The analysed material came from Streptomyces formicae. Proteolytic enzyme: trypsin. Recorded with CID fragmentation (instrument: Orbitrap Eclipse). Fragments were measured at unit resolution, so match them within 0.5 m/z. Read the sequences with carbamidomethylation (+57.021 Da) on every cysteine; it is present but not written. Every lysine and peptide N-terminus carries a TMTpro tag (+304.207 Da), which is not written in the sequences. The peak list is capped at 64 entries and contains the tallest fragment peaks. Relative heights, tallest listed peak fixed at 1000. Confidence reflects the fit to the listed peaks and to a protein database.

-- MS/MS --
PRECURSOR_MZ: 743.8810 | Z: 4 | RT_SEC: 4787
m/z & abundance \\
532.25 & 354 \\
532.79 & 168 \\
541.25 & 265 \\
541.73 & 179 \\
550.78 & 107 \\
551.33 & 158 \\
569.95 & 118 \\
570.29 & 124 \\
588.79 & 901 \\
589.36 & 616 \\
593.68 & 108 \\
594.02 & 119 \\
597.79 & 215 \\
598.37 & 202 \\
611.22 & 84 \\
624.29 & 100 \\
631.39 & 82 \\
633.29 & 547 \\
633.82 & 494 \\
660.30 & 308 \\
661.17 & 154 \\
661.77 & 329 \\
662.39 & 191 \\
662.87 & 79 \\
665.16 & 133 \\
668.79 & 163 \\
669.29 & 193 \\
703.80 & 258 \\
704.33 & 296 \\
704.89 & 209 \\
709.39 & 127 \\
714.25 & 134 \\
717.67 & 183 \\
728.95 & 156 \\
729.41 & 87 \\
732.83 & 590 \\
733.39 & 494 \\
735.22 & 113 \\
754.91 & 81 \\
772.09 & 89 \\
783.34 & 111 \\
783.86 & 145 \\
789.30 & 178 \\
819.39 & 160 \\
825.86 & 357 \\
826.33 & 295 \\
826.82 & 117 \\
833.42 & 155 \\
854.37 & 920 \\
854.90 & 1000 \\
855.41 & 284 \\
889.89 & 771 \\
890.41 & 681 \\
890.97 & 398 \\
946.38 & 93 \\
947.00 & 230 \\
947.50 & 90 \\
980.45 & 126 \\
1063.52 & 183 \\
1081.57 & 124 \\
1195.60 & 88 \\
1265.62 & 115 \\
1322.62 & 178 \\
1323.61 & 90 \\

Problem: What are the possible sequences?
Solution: LNEGDFTIAGWGADKEGGDQQR
Estimated confidence: 0.99

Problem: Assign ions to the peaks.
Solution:
b(2)	532.25
a(3)	633.29
y(6)	660.30
y(6) 13C	661.17
y(17)³⁺	714.25
y(11)²⁺	732.83
b(11)²⁺	754.91
b(12)²⁺	783.34
y(7)	789.30
y(12)²⁺	825.86
b(5)	833.42
y(13)²⁺	854.90
y(14)²⁺	889.89
y(15)²⁺	946.38
b(6)	980.45
b(7)-H2O	1063.52
b(7)	1081.57
b(9)	1265.62
b(10)	1322.62
b(10) 13C	1323.61

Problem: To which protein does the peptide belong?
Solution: Trypsin-like protease (KY5_1984c, A0A291Q5W9), residues 159 to 180.

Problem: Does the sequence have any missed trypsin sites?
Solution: Missed cleavages: 1; C-terminal to K15.